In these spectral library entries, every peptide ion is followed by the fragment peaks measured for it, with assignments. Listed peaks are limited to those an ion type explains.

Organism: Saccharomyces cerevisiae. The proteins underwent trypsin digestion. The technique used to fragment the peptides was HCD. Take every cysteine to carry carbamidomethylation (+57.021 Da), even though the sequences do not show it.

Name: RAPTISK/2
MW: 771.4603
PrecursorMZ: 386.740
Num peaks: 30
70.066 21 P immonium
74.060 8 T immonium
84.081 87 K-NH3 immonium
86.097 100 L/I immonium
101.108 7 K immonium
112.088 4 R-NH3 immonium
129.103 98 y1-H2O
130.087 57 y1-NH3
141.103 3 int. AP-CO
147.114 60 y1
169.099 3 int. AP
171.114 5 int. PT-CO
181.099 3 int. PT-H2O
199.110 10 int. PT
200.153 3 a2
211.121 10 b2-NH3
216.136 20 y2-H2O
217.120 5 y2-NH3
228.147 15 b2
234.147 57 y2
377.736 5 precursor-H2O^2
398.255 16 a4
408.239 19 b4-H2O
409.224 3 b4-NH3
426.250 79 b4
511.340 62 a5
539.335 32 b5
598.373 15 a6
608.357 5 b6-H2O
626.367 13 b6
Confidence: high

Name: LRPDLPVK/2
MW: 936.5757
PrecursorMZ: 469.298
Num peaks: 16
84.081 17 K-NH3 immonium
86.097 100 L/I immonium
129.103 27 y1-H2O
130.087 40 y1-NH3
147.114 34 y1
253.168 8 b2-NH3
270.195 5 b2
343.237 9 y3
346.711 8 b6^2
456.322 8 y4
482.276 30 b4
577.350 5 b5-H2O
595.361 49 b5
668.404 4 y6
763.488 16 a7
791.483 14 b7
Confidence: very high

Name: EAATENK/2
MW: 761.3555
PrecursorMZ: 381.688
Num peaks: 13
84.045 2 E-H2O immonium
84.081 35 K-NH3 immonium
101.108 3 K immonium
129.103 46 y1-H2O
130.087 38 y1-NH3
147.114 100 y1
173.094 3 a2
183.078 3 b2-H2O
244.132 3 a3
254.114 43 b3-H2O
261.158 7 y2
372.192 3 y3-H2O
491.252 5 y4
Confidence: high

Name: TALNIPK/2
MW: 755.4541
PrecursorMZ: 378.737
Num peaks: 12
70.066 3 P immonium
74.061 8 a1
84.081 9 K-NH3 immonium
86.097 100 L/I immonium
129.103 40 y1-H2O
130.087 7 y1-NH3
145.098 12 a2
147.114 9 y1
173.094 4 b2
226.157 2 y2-H2O
244.168 15 y2
584.382 2 y5
Confidence: high

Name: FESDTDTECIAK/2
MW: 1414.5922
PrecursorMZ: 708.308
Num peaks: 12
120.081 79 F immonium
129.103 27 y1-H2O
147.114 23 y1
218.151 15 y2
249.125 94 a2
277.120 60 b2
721.360 20 y6
836.388 26 y7
937.436 17 y8
1052.464 18 y9
1139.496 100 y10
1268.543 10 y11
Confidence: very high